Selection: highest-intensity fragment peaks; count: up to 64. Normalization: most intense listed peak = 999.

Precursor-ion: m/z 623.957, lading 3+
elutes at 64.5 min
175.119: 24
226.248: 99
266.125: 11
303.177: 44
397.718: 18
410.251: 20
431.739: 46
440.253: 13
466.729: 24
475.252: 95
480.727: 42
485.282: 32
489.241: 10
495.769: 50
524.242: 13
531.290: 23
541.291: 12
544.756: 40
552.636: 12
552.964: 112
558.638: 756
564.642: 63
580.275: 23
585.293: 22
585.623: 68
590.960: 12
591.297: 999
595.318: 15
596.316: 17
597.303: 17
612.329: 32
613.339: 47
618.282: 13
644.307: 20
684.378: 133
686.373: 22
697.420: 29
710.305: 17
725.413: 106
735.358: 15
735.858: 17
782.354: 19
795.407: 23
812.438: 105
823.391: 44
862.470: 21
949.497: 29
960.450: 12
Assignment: RALS[+79.9663]MAIHQAQLS[+79.9663]QR
Est. probability: 0.99
Modifications: phosphorylation on S4 and phosphorylation on S13; Calculated mass: 1868.8482 Da; Explained intensity: 62%; Neutral mass: 1868.849 Da; Residues the ladder does not order: R1-A6, L12-S13
Annotation:
y1 +R	175.119
y2 +Q	303.177
y6	782.354
y8 2+ +HQ	524.242
b6	710.305
b7 +I	823.391
b8 +H	960.450
b8 2+	480.727
b9 2+ +Q	544.756
b10 2+ +A	580.275
b11 2+ +Q	644.307
y4-H3PO4	485.282
y5-H3PO4	613.339
y6-H3PO4	684.378
y7-H3PO4	812.438
y8-H3PO4	949.497
y8-H3PO4 2+	475.252
b4-H3PO4	410.251
b5-H3PO4	541.291
b6-H3PO4	612.329
b7-H3PO4	725.413
b8-H3PO4	862.470
b8-H3PO4 2+	431.739
b9-H3PO4 2+	495.769
b10-H3PO4 2+	531.290
b11-H3PO4 2+	595.318
b13-H3PO4 2+	735.358
precursor-H3PO4 3+	591.297
precursor-NH3 3+	618.282
internal HQ	266.125
b13-H3PO4 2+ 13C	735.858

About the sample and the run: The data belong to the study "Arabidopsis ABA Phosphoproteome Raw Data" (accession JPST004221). The specimen is from Arabidopsis thaliana. Recorded for this sample: strain: Col-0; genotype: wild type; material: root; treatment: abscisic acid (ABA); dose: 50 µM; time: 0 min; extract: phosphopeptide enrichment (HAMMOC). The digest was prepared with trypsin. The spectra come from Q Exactive, and fragmentation was by HCD.